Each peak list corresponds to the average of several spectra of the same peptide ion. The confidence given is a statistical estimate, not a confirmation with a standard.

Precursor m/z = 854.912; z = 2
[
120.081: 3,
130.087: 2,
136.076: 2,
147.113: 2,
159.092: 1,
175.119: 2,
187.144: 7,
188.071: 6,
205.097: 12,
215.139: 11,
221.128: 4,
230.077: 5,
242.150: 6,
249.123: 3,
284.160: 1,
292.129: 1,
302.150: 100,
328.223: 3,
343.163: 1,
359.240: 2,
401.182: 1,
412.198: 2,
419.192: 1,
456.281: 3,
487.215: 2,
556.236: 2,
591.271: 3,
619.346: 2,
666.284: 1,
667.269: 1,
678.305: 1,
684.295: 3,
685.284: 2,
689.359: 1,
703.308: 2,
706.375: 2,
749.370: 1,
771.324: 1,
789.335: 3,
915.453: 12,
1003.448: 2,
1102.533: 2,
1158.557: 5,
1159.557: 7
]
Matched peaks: 205.097 [y1 +W] | 302.150 [y2 +P] | 1003.448 [y9] | 215.139 [b2 +TL] | 328.223 [b3 +L] | 456.281 [b4 +Q] | 619.346 [b5 +Y] | 706.375 [b6 +S] | 412.198 [y3-H2O] | 187.144 [a2] | 242.150 [int(LQ)] | 292.129 [int(QY)] | 487.215 [int(PSSTN)] | 136.076 [imm Y] | 159.092 [imm W]
Best candidate: TLLQYSPSSTNSQPW (prob. 0.99)
PTMs: none
Chemical formula: C76H113N19O26
Protein: Oxygen-insensitive NAD(P)H nitroreductase (nfsB, P38489)
Order not fixed by the main ion series: T1-L2, P7-Q13

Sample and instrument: Organism(s): Escherichia coli. Ion dissociation was performed by HCD.